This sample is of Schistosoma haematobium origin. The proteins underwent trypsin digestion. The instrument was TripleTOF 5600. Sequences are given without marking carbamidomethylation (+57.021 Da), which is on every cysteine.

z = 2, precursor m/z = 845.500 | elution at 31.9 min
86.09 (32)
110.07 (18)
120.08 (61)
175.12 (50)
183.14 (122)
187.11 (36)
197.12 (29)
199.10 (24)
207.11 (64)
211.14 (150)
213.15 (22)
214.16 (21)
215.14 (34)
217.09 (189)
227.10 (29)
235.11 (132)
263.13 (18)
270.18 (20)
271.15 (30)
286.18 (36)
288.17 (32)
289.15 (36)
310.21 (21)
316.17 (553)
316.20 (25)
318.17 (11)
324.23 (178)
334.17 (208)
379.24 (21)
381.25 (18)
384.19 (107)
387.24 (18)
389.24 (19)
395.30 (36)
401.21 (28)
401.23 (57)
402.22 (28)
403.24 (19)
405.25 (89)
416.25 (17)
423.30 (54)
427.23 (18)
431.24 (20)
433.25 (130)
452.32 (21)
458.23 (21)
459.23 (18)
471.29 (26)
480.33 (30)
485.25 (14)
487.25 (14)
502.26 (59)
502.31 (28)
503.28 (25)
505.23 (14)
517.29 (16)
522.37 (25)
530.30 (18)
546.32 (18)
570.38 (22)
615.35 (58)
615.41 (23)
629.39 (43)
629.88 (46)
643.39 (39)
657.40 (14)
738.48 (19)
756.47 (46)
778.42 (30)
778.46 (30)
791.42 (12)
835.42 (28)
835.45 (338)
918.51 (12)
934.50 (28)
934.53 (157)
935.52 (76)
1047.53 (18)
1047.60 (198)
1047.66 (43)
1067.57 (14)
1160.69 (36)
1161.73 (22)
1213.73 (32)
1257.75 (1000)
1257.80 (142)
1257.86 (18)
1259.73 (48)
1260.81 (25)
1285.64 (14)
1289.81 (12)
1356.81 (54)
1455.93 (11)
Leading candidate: FSVVPILVGYLTPER
Conf.: confident
Share of listed intensity explained: 55%
Backbone bonds with an ion: 11 of 14
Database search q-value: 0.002
Source protein: Protein memo1 (MEMO1_1, A0A6A5DEZ9)
Position in protein: 150-164
Organism: Schistosoma haematobium
Measured neutral mass: 1688.985 Da
Stretches of unproven order: F1-S2, P13-R15
Ions assigned:
401.21	y3
502.26	y4
615.35	y5
778.42	y6
835.42	y7
934.50	y8
1047.60	y9
1160.69	y10
1257.75	y11
1356.81	y12
235.11	b2
334.17	b3
433.25	b4
530.30	b5
643.39	b6
756.47	b7
384.19	y3-17
217.09	b2-18
316.17	b3-18
207.11	a2
405.25	a4
502.31	a5
270.18	int LVG
286.18	int SVV
310.21	int VPI
423.30	int VPIL